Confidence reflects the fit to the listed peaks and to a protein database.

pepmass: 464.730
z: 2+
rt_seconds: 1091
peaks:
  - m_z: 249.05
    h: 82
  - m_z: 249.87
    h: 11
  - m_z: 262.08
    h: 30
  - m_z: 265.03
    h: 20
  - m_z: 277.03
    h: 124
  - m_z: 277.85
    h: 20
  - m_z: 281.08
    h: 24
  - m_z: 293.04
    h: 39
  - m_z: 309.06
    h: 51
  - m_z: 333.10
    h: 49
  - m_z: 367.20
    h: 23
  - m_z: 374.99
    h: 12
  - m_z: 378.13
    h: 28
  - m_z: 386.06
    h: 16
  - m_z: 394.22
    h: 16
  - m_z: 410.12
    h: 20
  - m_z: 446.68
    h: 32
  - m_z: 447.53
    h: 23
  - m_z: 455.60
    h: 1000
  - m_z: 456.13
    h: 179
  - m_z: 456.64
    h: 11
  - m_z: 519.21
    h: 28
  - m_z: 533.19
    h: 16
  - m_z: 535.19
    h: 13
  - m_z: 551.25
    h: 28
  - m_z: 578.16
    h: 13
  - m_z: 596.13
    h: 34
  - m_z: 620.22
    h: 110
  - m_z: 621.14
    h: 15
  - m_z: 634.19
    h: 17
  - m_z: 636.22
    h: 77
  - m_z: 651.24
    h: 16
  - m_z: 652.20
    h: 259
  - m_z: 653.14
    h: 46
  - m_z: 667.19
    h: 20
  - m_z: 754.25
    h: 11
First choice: IYTM[+15.9949]AADK (80%); anything else (20%)
Measured neutral mass: 927.445 Da
Assigned peaks: 249.05 = a2 | 262.08 = y2 | 277.03 = b2 | 333.10 = y3 | 378.13 = b3 | 455.60 = precursor-H2O^2 | 551.25 = y5 | 596.13 = b5 | 652.20 = y6 | 653.14 = y6 isotope

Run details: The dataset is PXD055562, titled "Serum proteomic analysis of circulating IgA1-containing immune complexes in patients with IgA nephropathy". The sample was sourced from Homo sapiens. Peptides were generated by digestion with trypsin. The peptides were measured on LTQ Orbitrap Velos. Fragments were measured at unit resolution, so match them within 0.5 m/z.